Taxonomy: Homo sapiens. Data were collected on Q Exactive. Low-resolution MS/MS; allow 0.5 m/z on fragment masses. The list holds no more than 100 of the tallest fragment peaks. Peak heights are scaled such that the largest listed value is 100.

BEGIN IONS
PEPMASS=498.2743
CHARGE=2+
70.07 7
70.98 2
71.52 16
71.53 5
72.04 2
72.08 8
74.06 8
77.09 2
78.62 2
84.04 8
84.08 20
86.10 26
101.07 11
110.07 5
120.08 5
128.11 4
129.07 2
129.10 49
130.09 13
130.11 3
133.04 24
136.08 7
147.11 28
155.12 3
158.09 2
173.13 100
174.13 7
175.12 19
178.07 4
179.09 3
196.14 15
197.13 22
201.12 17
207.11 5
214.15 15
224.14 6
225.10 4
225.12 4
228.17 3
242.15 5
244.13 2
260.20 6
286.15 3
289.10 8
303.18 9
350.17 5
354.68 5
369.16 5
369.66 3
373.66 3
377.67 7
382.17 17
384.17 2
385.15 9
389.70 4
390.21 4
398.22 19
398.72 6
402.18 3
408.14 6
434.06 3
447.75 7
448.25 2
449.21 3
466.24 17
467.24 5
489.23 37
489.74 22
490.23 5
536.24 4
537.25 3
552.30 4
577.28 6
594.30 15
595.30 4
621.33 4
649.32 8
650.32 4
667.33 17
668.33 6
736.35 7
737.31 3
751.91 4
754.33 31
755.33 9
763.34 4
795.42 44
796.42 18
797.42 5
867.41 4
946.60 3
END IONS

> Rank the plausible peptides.
KIRVNGT[+79.9663]K (almost certain, 99%)

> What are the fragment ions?
72.08 -> imm. V; 86.10 -> imm. L/I; 101.07 -> a1; 129.10 -> y1-H2O; 147.11 -> y1; 201.12 -> y4-H3PO4(2+); 214.15 -> a2; 224.14 -> b2-H2O; 242.15 -> b2; 385.15 -> y3; 398.22 -> b3; 489.23 -> precursor-H2O(2+); 594.30 -> b5-NH3; 595.30 -> b5-NH3 iso1; 736.35 -> y6-H2O; 754.33 -> y6; 755.33 -> y6 iso1; 867.41 -> y7

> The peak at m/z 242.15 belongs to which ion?
The peak at m/z 242.15 is b2: the first 2 residues (KI), charge 1+.

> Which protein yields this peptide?
Integrin alpha-8 (ITGA8, P53708), residues 118 to 125.